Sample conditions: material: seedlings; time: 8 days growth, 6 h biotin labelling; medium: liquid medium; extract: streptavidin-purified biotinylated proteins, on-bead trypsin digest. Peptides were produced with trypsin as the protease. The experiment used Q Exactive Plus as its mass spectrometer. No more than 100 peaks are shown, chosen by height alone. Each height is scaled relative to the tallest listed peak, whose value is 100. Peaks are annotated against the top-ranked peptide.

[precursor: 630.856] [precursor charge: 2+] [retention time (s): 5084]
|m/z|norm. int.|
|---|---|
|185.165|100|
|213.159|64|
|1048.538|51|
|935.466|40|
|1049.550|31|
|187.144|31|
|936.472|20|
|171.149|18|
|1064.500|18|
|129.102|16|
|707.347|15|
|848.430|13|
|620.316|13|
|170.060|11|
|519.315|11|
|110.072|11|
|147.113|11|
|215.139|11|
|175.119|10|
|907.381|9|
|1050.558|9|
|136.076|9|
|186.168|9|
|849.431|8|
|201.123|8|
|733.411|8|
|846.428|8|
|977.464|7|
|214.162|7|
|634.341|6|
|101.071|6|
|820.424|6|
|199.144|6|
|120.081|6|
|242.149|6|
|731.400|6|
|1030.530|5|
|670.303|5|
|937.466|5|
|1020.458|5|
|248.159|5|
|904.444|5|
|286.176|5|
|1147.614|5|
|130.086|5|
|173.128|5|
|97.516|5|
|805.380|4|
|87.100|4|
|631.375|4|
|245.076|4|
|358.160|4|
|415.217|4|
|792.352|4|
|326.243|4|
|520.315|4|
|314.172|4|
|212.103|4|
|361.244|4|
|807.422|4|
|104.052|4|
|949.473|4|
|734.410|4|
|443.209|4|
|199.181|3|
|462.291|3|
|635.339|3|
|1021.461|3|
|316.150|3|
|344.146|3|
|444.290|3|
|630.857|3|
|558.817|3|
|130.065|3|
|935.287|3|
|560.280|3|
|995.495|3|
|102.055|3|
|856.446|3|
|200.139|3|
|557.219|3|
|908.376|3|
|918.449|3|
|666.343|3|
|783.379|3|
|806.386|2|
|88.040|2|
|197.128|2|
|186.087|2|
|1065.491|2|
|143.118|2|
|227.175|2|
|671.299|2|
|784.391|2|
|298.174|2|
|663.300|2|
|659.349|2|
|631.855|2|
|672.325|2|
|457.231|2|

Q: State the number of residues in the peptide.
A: 12 residues in total.

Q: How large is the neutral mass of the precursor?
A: Evaluating 2 × (m/z − 1.00728) gives 1259.697 Da.

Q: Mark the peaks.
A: 88.04 (immonium D); 129.10 (y1-H2O); 130.09 (y1-NH3); 147.11 (y1); 173.13 (internal-IS-CO); 185.17 (a2); 186.17 (a2 13C); 187.14 (internal-TI-CO); 197.13 (internal-TI-H2O); 201.12 (internal-IS); 213.16 (b2); 214.16 (b2 13C); 215.14 (internal-TI); 248.16 (y2); 316.15 (internal-ISD); 326.24 (b3); 361.24 (y3); 415.22 (internal-VISD); 462.29 (y4); 519.32 (y5); 520.32 (y5 13C); 630.86 (p^2); 634.34 (y6); 635.34 (y6 13C); 733.41 (y7); 734.41 (y7 13C); 848.43 (y8); 849.43 (y8 13C); 918.45 (y9-NH3); 935.47 (y9); 936.47 (y9 13C); 1030.53 (y10-H2O); 1048.54 (y10); 1049.55 (y10 13C); 1050.56 (y10 13C2); 1147.61 (y11)

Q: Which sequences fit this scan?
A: {"IVISDVDGTITK": 0.99}

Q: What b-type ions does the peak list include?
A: b2 and b3.

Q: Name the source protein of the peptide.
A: Phosphatidate phosphatase PAH1 (PAH1, Q9SF47), residues 703 to 714; it is shared, with other genes numbering 4.